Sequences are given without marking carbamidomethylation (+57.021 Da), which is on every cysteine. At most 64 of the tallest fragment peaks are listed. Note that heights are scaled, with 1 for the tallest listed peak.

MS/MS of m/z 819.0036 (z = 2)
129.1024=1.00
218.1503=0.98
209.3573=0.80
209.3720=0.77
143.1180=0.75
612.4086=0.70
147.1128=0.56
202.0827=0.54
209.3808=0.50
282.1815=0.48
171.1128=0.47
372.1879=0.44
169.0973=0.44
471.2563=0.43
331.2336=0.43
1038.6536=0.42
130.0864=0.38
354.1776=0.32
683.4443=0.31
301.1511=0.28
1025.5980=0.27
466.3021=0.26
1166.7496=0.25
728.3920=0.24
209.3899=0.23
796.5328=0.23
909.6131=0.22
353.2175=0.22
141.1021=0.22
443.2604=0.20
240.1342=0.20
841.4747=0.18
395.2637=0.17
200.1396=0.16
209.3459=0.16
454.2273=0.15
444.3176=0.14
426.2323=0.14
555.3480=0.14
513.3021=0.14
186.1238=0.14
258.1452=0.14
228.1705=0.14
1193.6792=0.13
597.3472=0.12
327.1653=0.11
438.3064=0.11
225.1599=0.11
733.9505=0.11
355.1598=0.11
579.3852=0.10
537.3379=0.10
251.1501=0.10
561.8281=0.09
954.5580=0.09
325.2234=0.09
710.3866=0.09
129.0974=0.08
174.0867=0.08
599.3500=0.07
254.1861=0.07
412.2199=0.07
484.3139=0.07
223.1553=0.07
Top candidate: AVSNVKEIIAPALLAK, 0.99
Molecular formula: C75H133N19O21
Order not fixed by the main ion series: A1-V2
Assigned peaks: 147.1128 [y1], 218.1503 [y2], 331.2336 [y3], 444.3176 [y4], 612.4086 [y6], 683.4443 [y7], 796.5328 [y8], 909.6131 [y9], 1038.6536 [y10], 1166.7496 [y11], 733.9505 [y14++], 171.1128 [b2], 258.1452 [b3], 372.1879 [b4], 471.2563 [b5], 599.3500 [b6], 728.3920 [b7], 841.4747 [b8], 954.5580 [b9], 1025.5980 [b10], 513.3021 [b10++], 561.8281 [b11++], 1193.6792 [b12], 597.3472 [b12++], 129.1024 [y1-H2O], 130.0864 [y1-NH3], 200.1396 [y2-H2O], 240.1342 [b3-H2O], 354.1776 [b4-H2O], 355.1598 [b4-NH3], 454.2273 [b5-NH3], 710.3866 [b7-H2O], 143.1180 [a2], 443.2604 [a5], 141.1021 [int. AP-CO], 169.0973 [int. AP], 174.0867 [int. SN-CO], 202.0827 [int. SN], 228.1705 [int. VK], 282.1815 [int. IAP], 301.1511 [int. VSN], 353.2175 [int. IAPA], 395.2637 [int. IIAP], 466.3021 [int. PALLA], 484.3139 [int. KEII]

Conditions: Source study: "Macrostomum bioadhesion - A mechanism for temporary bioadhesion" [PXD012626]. Biological source: Macrostomum lignano. Recorded for this sample: strain: DV1. The protein sample was treated with trypsin for digestion. Fragmentation was carried out by HCD, with Q Exactive as the instrument.